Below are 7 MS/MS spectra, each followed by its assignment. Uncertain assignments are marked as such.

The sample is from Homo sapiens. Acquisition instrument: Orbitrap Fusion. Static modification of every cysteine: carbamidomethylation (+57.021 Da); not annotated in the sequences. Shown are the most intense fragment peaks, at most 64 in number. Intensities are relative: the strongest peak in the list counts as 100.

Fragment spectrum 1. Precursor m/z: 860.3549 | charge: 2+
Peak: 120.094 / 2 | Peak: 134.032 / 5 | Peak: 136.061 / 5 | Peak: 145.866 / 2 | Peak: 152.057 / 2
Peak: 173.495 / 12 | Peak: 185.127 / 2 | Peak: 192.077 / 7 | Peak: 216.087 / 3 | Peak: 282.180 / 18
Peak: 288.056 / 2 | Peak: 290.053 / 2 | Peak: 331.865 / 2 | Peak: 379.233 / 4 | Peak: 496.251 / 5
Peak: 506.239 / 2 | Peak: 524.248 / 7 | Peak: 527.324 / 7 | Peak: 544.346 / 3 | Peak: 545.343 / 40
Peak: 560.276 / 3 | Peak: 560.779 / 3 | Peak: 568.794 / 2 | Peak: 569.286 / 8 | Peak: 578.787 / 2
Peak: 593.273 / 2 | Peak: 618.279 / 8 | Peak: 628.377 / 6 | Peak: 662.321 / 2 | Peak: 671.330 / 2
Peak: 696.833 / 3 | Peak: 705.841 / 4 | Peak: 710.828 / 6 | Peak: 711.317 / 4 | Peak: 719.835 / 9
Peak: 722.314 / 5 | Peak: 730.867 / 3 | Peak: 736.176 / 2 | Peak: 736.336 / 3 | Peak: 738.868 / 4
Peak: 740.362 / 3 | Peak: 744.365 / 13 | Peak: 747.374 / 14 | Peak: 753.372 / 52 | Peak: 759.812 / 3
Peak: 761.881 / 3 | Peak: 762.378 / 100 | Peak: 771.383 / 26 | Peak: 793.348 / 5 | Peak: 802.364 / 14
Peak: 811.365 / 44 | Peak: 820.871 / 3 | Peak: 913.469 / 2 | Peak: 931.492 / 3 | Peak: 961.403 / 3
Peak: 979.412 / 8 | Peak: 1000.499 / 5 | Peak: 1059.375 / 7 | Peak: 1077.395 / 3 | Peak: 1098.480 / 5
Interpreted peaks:
185.13 → y1
282.18 → y2
496.25 → a5
506.24 → b5-H2O
524.25 → b5
527.32 → y4-H2O
545.34 → y4
593.27 → b6-H3PO4
618.28 → y10-H3PO4²⁺
628.38 → y5-H3PO4
711.32 → y12-H3PO4²⁺
722.31 → b7-H3PO4
811.37 → parent-H3PO4²⁺
931.49 → y8-H3PO4
1077.40 → b10-H3PO4
1098.48 → y9-H3PO4
Top candidate: LSGEHS[Phospho]ESST[Phospho]PR[Label:13C(6)15N(4)]PR[Label:13C(6)15N(4)] 0.75 / LSGEHSES[Phospho]ST[Phospho]PR[Label:13C(6)15N(4)]PR[Label:13C(6)15N(4)] 0.10 / LSGEHSESS[Phospho]T[Phospho]PR[Label:13C(6)15N(4)]PR[Label:13C(6)15N(4)] 0.05

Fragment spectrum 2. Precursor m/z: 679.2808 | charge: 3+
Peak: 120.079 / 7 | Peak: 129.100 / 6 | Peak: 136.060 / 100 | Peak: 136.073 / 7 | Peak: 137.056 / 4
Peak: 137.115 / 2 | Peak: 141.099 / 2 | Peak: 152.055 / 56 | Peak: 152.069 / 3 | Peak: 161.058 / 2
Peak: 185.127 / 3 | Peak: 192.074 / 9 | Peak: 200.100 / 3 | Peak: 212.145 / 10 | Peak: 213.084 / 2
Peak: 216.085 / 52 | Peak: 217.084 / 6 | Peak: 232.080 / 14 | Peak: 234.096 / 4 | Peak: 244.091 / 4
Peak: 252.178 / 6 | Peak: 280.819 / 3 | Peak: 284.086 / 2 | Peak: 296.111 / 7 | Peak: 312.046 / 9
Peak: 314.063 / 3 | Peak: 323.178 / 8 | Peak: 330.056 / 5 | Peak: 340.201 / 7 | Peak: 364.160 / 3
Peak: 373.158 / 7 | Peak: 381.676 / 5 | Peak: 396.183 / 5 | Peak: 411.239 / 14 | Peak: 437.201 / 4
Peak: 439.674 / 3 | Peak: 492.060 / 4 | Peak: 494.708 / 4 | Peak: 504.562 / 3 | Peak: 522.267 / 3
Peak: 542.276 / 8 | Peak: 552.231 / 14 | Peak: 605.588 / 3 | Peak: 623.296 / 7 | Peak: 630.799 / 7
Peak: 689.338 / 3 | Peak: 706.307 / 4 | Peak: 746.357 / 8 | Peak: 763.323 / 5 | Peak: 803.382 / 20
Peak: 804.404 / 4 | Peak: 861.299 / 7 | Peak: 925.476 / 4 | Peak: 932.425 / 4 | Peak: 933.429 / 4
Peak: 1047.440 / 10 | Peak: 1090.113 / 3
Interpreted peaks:
120.08 → imm. F
137.12 → y1-H2O
212.15 → y2
244.09 → internal EGG
323.18 → y3-NH3
340.20 → y3
396.18 → b4
411.24 → y4
542.28 → y5
552.23 → b6-H3PO4
689.34 → y6
706.31 → b8-H3PO4
746.36 → y7
763.32 → b9-H3PO4
803.38 → y8
861.30 → b9
932.43 → y9
933.43 → y9+i
1047.44 → y10
Top candidate: DGGR[Label:13C(6)15N(4)]SS[Phospho]PGGQDEGGFMAQGK[Label:13C(6)15N(2)] 0.80 / DGGR[Label:13C(6)15N(4)]S[Phospho]SPGGQDEGGFMAQGK[Label:13C(6)15N(2)] 0.20

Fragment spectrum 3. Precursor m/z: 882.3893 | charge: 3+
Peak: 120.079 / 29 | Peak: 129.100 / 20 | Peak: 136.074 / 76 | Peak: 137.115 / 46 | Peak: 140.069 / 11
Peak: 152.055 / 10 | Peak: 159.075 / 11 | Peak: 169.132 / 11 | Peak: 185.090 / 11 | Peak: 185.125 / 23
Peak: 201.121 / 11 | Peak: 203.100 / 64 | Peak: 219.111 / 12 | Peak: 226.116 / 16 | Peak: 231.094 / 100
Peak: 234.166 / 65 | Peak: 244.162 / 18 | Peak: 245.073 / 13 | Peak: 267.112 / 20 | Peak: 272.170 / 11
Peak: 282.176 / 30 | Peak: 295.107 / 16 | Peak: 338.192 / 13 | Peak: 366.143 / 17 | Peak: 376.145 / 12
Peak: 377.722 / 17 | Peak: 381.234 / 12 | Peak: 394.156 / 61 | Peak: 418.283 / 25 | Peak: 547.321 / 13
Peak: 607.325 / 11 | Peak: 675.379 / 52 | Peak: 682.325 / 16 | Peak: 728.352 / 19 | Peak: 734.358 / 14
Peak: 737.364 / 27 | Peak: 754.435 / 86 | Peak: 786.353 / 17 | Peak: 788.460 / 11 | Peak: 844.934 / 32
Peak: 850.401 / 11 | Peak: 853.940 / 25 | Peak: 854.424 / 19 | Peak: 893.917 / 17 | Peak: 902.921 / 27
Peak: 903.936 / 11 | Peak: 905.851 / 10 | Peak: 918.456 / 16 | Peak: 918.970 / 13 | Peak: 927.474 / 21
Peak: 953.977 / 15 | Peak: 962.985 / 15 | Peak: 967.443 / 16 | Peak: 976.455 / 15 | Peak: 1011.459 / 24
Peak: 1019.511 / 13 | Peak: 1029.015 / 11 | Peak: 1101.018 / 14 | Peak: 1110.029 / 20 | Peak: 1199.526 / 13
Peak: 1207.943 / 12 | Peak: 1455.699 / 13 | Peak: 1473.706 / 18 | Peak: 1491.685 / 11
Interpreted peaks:
120.08 → imm. F
136.07 → imm. Y
185.13 → y1
201.12 → internal SI
203.10 → a2
219.11 → internal AF
231.09 → b2
234.17 → internal PK[Label:13C(6)15N(2)]
267.11 → internal YM-CO
282.18 → y2
295.11 → internal YM
338.19 → y6²⁺
366.14 → internal YMA
376.15 → b3-H2O
381.23 → internal FPK[Label:13C(6)15N(2)]
394.16 → b3
418.28 → y3
547.32 → y4
607.33 → internal PK[Label:13C(6)15N(2)]PFE
675.38 → y6
786.35 → y14-H3PO4²⁺
788.46 → y7
976.46 → b8
Top candidate: TEYMAFPK[Label:13C(6)15N(2)]PFES[Phospho]S[Phospho]SSIGAEK[Label:13C(6)15N(2)]PR[Label:13C(6)15N(4)] 0.25 / TEYMAFPK[Label:13C(6)15N(2)]PFESS[Phospho]S[Phospho]SIGAEK[Label:13C(6)15N(2)]PR[Label:13C(6)15N(4)] 0.20 / TEYMAFPK[Label:13C(6)15N(2)]PFES[Phospho]SS[Phospho]SIGAEK[Label:13C(6)15N(2)]PR[Label:13C(6)15N(4)] 0.15 / TEYMAFPK[Label:13C(6)15N(2)]PFES[Phospho]SSS[Phospho]IGAEK[Label:13C(6)15N(2)]PR[Label:13C(6)15N(4)] 0.15 / other 0.25

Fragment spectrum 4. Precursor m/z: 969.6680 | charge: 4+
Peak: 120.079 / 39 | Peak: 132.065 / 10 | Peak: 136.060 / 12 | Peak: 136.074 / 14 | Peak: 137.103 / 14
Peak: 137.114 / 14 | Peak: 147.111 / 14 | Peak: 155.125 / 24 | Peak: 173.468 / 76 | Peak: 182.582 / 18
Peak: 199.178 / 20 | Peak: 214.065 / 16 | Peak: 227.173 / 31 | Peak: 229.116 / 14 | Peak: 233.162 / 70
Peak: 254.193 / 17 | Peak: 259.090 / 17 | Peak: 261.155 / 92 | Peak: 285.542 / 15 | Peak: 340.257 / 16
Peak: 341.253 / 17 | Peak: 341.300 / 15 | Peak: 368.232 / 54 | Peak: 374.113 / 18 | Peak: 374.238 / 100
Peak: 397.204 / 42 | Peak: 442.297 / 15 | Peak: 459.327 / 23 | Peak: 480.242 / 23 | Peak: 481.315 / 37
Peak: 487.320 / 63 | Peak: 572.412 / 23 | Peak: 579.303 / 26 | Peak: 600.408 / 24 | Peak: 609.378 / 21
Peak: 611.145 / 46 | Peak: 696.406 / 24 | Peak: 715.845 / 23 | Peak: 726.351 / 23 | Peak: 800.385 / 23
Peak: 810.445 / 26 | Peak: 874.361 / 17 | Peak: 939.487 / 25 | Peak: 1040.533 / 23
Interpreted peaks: nothing assigned
Top candidate: none found

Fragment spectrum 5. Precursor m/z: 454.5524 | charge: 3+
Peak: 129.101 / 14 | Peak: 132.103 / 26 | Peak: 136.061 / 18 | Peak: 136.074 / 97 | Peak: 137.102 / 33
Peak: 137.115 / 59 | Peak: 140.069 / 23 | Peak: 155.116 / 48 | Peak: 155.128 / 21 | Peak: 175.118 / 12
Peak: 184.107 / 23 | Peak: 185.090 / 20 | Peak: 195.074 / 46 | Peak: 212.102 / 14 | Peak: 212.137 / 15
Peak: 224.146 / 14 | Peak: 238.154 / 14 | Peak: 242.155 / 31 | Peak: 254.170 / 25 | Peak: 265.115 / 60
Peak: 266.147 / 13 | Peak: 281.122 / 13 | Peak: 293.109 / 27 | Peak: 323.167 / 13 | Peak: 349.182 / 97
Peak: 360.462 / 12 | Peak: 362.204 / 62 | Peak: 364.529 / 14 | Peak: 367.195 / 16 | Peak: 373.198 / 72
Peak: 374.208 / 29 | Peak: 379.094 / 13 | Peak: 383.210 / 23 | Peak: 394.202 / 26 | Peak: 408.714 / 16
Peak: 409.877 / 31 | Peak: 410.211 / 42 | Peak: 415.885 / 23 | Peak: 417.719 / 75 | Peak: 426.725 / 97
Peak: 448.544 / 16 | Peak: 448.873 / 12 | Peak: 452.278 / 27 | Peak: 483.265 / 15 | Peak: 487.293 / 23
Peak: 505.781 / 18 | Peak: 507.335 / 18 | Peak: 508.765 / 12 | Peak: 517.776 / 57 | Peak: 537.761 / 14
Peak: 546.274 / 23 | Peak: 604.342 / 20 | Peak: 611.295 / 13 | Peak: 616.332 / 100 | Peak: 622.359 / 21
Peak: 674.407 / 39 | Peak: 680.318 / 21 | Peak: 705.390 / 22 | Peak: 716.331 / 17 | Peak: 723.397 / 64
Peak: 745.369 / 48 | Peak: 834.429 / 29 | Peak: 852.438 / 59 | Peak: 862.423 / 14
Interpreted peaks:
137.12 → y1-H2O
155.13 → y1
212.10 → b2-H2O
224.15 → y2-H2O
242.16 → y2
254.17 → y4²⁺
362.20 → y6²⁺
379.09 → b3-H2O
417.72 → y7-H2O²⁺
426.73 → y7²⁺
448.54 → parent-H2O³⁺
448.87 → parent-NH3³⁺
483.27 → y8²⁺
507.34 → y4
517.78 → y9-H3PO4²⁺
604.34 → y5-H2O
622.36 → y5
705.39 → y6-H2O
723.40 → y6
834.43 → y7-H2O
852.44 → y7
Top candidate: QTS[Phospho]IETDR[Label:13C(6)15N(4)]VSK[Label:13C(6)15N(2)] 0.85 / QT[Phospho]SIETDR[Label:13C(6)15N(4)]VSK[Label:13C(6)15N(2)] 0.15

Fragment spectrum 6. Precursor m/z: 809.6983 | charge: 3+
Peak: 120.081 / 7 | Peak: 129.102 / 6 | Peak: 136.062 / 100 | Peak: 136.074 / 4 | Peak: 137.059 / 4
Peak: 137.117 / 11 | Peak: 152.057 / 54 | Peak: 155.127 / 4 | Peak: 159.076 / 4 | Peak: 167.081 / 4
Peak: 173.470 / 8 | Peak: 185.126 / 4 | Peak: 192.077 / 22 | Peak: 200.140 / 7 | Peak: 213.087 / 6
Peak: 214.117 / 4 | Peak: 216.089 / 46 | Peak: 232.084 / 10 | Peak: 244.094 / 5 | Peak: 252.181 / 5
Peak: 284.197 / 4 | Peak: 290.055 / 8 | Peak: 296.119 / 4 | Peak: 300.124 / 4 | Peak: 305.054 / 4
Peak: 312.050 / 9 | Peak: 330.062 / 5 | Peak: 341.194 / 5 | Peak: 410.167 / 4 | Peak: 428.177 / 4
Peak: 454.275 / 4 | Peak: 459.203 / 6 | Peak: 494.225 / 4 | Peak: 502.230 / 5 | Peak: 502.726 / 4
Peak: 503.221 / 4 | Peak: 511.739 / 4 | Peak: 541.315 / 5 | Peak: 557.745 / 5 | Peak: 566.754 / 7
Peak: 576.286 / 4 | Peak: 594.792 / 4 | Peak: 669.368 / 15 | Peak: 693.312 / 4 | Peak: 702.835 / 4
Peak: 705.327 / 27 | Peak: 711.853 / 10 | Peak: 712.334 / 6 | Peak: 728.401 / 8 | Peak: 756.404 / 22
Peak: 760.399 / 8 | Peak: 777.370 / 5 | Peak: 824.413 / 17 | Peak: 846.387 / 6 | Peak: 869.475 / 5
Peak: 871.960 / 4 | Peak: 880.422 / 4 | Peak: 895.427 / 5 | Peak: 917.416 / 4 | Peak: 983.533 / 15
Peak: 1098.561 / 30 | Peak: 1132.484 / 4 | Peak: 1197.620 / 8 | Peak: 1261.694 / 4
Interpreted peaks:
137.12 → y1-H2O
155.13 → y1
300.12 → internal PDS
341.19 → y3
428.18 → internal PDSQ
454.28 → y4
459.20 → b9-H3PO4²⁺
502.73 → b10-H3PO4²⁺
503.22 → b10-H3PO4²⁺+i
541.32 → y5
566.75 → b11-H3PO4²⁺
576.29 → b6-H3PO4
669.37 → y7
705.33 → b7-H3PO4
756.40 → y8
869.48 → y9
917.42 → b9-H3PO4
983.53 → y11
1098.56 → y12
1132.48 → b11-H3PO4
1197.62 → y13
Top candidate: R[Label:13C(6)15N(4)]EGPGS[Phospho]EPDSQVDGGLSGASLGEK[Label:13C(6)15N(2)] 0.98

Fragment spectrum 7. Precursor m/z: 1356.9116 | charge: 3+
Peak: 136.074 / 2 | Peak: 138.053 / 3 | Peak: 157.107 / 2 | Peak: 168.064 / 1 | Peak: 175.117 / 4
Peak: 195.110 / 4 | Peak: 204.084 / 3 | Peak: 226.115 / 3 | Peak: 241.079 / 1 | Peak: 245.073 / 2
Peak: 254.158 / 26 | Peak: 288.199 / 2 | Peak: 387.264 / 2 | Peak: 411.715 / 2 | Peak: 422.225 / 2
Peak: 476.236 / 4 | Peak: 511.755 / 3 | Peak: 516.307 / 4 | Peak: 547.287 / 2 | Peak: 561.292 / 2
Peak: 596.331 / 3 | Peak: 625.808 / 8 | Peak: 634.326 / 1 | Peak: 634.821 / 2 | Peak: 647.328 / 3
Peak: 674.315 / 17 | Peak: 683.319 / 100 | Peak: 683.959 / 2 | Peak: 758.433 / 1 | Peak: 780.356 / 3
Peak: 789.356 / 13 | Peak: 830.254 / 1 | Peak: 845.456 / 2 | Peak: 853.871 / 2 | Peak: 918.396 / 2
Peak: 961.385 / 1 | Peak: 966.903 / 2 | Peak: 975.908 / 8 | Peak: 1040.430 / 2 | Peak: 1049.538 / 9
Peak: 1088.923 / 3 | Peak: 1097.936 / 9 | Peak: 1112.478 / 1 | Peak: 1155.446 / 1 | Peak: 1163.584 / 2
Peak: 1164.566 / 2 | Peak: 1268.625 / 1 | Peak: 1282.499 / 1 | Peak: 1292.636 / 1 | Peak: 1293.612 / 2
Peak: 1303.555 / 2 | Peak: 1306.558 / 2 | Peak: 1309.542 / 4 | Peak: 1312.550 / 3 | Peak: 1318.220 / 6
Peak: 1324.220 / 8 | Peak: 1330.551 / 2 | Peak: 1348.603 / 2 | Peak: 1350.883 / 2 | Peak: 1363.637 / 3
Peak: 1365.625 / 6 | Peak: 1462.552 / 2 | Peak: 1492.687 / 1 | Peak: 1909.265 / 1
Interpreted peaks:
157.11 → y1-H2O
175.12 → y1
245.07 → internal ED
254.16 → b2
288.20 → y2
387.26 → y3
411.72 → b6²⁺
422.23 → b3-H2O
476.24 → b7²⁺
511.76 → b8²⁺
516.31 → y4
561.29 → b9²⁺
596.33 → b4
625.81 → b10²⁺
674.32 → b11-H2O²⁺
683.32 → b11²⁺
758.43 → y6
780.36 → b13-H2O²⁺
789.36 → b13²⁺
845.46 → y7
853.87 → b14²⁺
918.40 → b15²⁺
966.90 → b16-H2O²⁺
975.91 → b16²⁺
1040.43 → b17²⁺
1049.54 → y9
1088.92 → b18-H2O²⁺
1097.94 → b18²⁺
1163.58 → y10
1292.64 → y11
1303.56 → y23-H3PO4²⁺
1324.22 → parent-H3PO4³⁺
1348.60 → b11-NH3
1350.88 → parent-H2O³⁺
1363.64 → y12
1365.63 → b11
1492.69 → y13
Top candidate: RPWRPEEAVEDPDEEDEDNTS[Phospho]EAENGFSLEEVLR 0.80 / RPWRPEEAVEDPDEEDEDNT[Phospho]SEAENGFSLEEVLR 0.20